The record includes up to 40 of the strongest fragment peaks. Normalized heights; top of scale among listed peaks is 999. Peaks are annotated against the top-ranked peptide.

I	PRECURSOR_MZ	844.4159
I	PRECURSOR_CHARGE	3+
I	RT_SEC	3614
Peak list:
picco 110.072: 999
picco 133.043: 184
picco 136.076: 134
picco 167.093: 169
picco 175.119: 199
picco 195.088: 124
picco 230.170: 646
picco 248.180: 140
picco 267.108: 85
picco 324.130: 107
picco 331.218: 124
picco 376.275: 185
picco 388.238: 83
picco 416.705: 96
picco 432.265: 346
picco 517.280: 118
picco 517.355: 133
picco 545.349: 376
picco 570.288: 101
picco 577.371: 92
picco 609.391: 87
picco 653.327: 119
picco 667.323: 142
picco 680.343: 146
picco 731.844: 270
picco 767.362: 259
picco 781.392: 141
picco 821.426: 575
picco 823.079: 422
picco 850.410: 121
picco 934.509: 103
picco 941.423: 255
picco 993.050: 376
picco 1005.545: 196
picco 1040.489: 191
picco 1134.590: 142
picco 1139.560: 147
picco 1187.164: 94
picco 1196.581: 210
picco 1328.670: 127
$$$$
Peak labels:
* 175.12 = y1 +R
* 517.28 = b3 +[TMT6plex]-GET
* 680.34 = b4 +Y
* 781.39 = b5 +T
* 941.42 = b6 +C[Carbamidomethyl]
* 1040.49 = b7 +V
* 1139.56 = b8 +V
* 1196.58 = b9 +G
* 667.32 = b10^2+ +H
* 731.84 = b11^2+ +E
* 767.36 = b12^2+ +A
* 821.43 = y7-CH4SO
* 934.51 = y8-CH4SO
* 1005.55 = y9-CH4SO
* 1134.59 = y10-CH4SO
* 1328.67 = y12-CH4SO
* 388.24 = a2
* 823.08 = prec-CH4SO^3+
* 324.13 = GHE internal
* 110.07 = imm. H
* 133.04 = imm. C(cam)
* 136.08 = imm. Y
* 230.17 = cleaved tag
Candidate: [TMT6plex]-GETYTC[Carbamidomethyl]VVGHEALPHM[Oxidation]VTER, 98%
Mods: a TMT 6/10/11-plex tag on the N-terminus, carbamidomethylation on C6 and oxidation on M16; Monoisotopic mass: 2530.2147 Da; Explained intensity: 68%; Bond coverage: 11 of 19; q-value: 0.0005; Neutral mass: 2530.226 Da

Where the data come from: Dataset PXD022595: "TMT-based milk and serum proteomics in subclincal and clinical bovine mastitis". The sample under study is from Bos taurus. The proteins underwent trypsin digestion. Instrument | Q Exactive.